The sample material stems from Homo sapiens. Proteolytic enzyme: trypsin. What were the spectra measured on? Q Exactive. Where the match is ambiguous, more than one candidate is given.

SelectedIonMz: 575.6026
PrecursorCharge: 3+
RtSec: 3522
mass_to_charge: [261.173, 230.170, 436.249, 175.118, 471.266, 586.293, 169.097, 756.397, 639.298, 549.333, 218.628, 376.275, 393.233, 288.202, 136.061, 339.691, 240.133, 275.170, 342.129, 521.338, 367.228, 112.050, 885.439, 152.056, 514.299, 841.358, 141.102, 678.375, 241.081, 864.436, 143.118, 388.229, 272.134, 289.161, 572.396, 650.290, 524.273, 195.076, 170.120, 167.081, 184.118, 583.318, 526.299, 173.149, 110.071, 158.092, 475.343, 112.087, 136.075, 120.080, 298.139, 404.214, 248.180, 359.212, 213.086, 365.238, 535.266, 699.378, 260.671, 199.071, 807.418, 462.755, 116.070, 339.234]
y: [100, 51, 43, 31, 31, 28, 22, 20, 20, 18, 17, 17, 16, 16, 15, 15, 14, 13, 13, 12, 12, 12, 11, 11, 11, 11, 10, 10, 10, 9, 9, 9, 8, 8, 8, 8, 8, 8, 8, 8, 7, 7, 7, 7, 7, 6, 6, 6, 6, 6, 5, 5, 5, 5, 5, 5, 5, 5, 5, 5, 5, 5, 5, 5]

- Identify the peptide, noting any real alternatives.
  [TMT6plex]-HS[Phospho]LEEGLDM[Oxidation]VNR 0.99

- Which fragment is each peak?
  110.071 → imm H
112.087 → imm R-NH3
158.092 → y1-NH3
175.118 → y1
184.118 → b1 2+
218.628 → b2-H3PO4 2+
230.170 → intact tag
272.134 → y2-NH3
275.170 → b3-H3PO4 2+
289.161 → y2
339.234 → a1
339.691 → b4-H3PO4 2+
367.228 → b1
388.229 → y3
404.214 → b5-H3PO4 2+
436.249 → b2-H3PO4
471.266 → y4-CH4SO
535.266 → y4
549.333 → b3-H3PO4
586.293 → y5-CH4SO
650.290 → y5
678.375 → b4-H3PO4
699.378 → y6-CH4SO
756.397 → y7-CH4SO
807.418 → b5-H3PO4
864.436 → b6-H3PO4
885.439 → y8-CH4SO

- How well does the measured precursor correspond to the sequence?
  m/z calculated: 575.6007. Resulting error: +3.3 ppm.

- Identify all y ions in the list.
  y1, y2, y3, y4 and y5.